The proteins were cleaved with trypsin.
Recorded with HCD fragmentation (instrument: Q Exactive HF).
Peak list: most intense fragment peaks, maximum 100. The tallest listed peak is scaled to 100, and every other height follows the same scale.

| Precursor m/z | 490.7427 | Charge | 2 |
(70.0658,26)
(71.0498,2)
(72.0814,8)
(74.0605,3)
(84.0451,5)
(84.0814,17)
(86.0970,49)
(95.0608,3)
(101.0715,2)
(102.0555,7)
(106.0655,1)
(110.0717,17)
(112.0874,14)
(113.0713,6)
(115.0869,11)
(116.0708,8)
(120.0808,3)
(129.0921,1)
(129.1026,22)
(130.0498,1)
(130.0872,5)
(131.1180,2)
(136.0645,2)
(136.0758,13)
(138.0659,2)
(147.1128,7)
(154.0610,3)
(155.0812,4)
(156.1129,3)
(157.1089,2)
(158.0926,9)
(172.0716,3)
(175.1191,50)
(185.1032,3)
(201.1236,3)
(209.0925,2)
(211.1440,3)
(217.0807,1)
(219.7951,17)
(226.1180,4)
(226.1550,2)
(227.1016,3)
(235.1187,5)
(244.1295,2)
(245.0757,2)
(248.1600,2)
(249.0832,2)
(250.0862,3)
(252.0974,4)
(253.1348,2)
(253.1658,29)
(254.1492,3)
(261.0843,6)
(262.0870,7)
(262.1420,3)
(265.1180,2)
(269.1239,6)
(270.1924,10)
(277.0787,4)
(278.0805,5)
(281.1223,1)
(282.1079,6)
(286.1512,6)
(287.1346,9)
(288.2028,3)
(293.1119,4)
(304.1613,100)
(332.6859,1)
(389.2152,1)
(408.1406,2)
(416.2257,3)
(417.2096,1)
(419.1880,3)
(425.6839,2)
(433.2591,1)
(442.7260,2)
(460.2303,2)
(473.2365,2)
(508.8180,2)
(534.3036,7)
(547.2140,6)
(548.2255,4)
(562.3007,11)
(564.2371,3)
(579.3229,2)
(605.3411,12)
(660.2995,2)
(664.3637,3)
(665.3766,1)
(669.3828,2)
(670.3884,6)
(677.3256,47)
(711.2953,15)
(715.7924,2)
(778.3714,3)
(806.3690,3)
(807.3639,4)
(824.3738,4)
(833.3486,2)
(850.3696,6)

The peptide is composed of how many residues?
Number of residues: 7.

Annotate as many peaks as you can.
y1 +R at 175.1191, y2 +E at 304.1613, y3 +D at 419.1880, y5 +YE at 711.2953, b2 +IR at 270.1924, b3 +Y at 433.2591, b4 +E at 562.3007, b5 +D at 677.3256, b6 +E at 806.3690, y1-18 at 157.1089, y1-17 at 158.0926, y2-18 at 286.1512, y2-17 at 287.1346, y6-17 at 850.3696, y6-17^2 at 425.6839, b2-17 at 253.1658, b3-17 at 416.2257, b5-17 at 660.2995, a4 at 534.3036, a6 at 778.3714, internal-ED-28 at 217.0807, internal-ED at 245.0757, internal-YE-28 at 265.1180, internal-YE at 293.1119, internal-YED at 408.1406, immonium E-18 at 84.0451, immonium L/I at 86.0970, immonium E at 102.0555, immonium R-17 at 112.0874, immonium Y at 136.0758

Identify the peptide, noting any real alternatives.
IRYEDER
Probability correct: 98%

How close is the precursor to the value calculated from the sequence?
Using the theoretical m/z of 490.7434, one obtains an error of -1.5 ppm.

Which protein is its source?
Serine/threonine protein kinase VPS15, putative (PF3D7_0823000, Q8IB64), residues 191 to 197.

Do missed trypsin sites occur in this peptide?
1: after R2.